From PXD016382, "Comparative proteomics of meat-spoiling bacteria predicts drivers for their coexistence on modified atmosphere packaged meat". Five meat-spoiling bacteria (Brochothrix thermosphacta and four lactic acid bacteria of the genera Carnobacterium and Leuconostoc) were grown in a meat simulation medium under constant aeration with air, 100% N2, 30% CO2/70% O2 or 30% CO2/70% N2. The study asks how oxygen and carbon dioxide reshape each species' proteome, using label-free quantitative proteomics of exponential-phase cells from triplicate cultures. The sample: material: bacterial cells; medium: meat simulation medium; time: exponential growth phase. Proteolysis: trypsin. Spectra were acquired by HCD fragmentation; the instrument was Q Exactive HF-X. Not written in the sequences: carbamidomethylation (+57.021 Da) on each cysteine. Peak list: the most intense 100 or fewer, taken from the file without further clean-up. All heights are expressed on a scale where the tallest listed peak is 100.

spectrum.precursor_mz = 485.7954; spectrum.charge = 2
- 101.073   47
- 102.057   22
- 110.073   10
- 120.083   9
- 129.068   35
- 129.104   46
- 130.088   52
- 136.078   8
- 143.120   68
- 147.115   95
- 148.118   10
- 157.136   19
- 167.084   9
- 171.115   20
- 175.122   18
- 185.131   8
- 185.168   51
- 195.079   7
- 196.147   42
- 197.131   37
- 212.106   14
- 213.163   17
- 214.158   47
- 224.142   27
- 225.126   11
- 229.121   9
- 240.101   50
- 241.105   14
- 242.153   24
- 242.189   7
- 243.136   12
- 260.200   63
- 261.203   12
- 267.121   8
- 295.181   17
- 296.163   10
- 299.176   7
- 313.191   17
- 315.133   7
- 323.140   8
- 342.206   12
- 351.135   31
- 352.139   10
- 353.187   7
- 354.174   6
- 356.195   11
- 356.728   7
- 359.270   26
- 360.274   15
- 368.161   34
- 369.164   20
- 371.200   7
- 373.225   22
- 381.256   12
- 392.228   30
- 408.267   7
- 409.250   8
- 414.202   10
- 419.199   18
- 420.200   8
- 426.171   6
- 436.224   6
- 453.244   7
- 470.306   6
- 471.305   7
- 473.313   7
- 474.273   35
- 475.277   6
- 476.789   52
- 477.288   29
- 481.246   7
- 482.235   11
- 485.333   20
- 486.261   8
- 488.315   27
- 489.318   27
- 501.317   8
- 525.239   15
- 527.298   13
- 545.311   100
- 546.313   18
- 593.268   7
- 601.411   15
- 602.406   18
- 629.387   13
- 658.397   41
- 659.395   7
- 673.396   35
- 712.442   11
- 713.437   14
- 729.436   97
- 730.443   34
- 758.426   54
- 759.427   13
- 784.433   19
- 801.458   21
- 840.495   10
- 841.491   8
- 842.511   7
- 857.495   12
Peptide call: QLAIATPTR (near certain, 99%)
Precursor error: +16.0 ppm | Intensity explained: 33%
Ion assignments:
101.073	a1
175.122	y1
214.158	a2
224.142	b2-H2O
225.126	b2-NH3
242.153	b2
295.181	b3-H2O
296.163	b3-NH3
313.191	b3
356.195	y3-NH3
371.200	internal-ATPT
373.225	y3
408.267	b4-H2O
409.250	b4-NH3
474.273	y4
475.277	y4 iso1
476.789	p-H2O(2+)
477.288	p-H2O(2+) iso1
527.298	y5-H2O
545.311	y5
546.313	y5 iso1
658.397	y6
659.395	y6 iso1
729.436	y7
730.443	y7 iso1